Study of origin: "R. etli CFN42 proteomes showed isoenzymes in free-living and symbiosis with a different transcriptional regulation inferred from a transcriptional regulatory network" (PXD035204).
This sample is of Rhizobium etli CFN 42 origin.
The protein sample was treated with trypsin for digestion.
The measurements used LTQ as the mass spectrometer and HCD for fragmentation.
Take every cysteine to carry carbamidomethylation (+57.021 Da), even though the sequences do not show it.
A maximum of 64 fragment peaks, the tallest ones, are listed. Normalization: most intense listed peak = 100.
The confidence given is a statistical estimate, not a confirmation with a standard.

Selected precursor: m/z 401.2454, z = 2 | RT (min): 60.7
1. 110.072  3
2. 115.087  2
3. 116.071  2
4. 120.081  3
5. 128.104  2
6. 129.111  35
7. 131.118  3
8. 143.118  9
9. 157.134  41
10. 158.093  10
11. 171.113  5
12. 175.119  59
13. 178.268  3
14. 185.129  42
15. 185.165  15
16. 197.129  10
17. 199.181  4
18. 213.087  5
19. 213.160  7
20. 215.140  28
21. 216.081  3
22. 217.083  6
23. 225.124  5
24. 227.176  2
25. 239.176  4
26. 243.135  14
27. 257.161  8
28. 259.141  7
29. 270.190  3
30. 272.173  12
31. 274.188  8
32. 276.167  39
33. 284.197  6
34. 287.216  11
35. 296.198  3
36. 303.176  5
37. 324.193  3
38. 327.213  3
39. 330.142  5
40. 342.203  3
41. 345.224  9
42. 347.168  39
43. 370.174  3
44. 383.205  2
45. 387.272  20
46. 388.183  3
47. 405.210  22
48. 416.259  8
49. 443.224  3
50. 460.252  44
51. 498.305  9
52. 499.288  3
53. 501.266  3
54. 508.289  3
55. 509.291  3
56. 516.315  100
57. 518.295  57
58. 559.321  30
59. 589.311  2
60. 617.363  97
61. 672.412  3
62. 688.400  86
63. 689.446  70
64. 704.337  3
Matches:
* IAVLETR (50%)
* LAVLETR (50%)
Mass alone cannot separate the I and L versions.
Fragment matches for the leading candidate: 143.118 -> int. AV-CO | 157.134 -> a2 | 158.093 -> y1-NH3 | 171.113 -> int. AV | 175.119 -> y1 | 185.129 -> b2 | 185.165 -> int. VL-CO | 213.160 -> int. VL | 215.140 -> int. LE-CO | 225.124 -> int. LE-H2O | 243.135 -> int. LE | 259.141 -> y2-NH3 | 276.167 -> y2 | 284.197 -> b3 | 324.193 -> int. VLE-H2O | 342.203 -> int. VLE | 388.183 -> y3-NH3 | 405.210 -> y3 | 501.266 -> y4-NH3 | 518.295 -> y4 | 617.363 -> y5 | 688.400 -> y6